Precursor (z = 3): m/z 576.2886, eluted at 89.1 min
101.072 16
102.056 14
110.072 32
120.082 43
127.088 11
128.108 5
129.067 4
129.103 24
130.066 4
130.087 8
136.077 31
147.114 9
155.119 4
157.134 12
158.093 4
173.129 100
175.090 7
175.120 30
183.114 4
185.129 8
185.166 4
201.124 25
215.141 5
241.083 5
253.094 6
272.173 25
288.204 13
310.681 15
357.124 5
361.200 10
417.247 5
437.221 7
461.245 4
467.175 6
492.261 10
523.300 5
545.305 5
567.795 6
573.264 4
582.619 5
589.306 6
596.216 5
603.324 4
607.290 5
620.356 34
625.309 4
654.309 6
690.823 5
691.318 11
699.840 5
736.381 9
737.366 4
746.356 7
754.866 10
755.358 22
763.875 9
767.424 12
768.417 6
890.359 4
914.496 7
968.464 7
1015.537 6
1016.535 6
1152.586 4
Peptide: TVQMDHTFFPGYRK
Certainty: 99%
Modified residues: none
Mass error: +8.2 ppm
Bonds covered: 8 of 13
Organism: Homo sapiens
Observed mass: 1725.844 Da
Residues whose order the peaks leave open: T1-V2, M4-H6, G11-R13
Annotation: 147.114 -> y1 +K, 523.300 -> y4 +GYR, 620.356 -> y5 +P, 310.681 -> y5²⁺, 767.424 -> y6 +F, 914.496 -> y7 +F, 1015.537 -> y8 +T, 699.840 -> y11²⁺ +MDH, 763.875 -> y12²⁺ +Q, 201.124 -> b2 +TV, 129.103 -> y1-H2O, 130.087 -> y1-NH3, 603.324 -> y5-NH3, 567.795 -> y9-H2O²⁺, 625.309 -> y10-H2O²⁺, 691.318 -> y11-NH3²⁺, 754.866 -> y12-H2O²⁺, 755.358 -> y12-NH3²⁺, 183.114 -> b2-H2O, 173.129 -> a2, 253.094 -> int(DH), 101.072 -> imm(Q), 110.072 -> imm(H), 120.082 -> imm(F), 136.077 -> imm(Y), 1016.535 -> y8 isotope

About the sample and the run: The analysed material came from Homo sapiens. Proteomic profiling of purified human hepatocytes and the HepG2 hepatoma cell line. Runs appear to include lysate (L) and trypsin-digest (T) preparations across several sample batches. Conditions of this sample: method: Q Exactive, LC-MS/MS. The digestion used trypsin. Spectra were acquired by HCD fragmentation.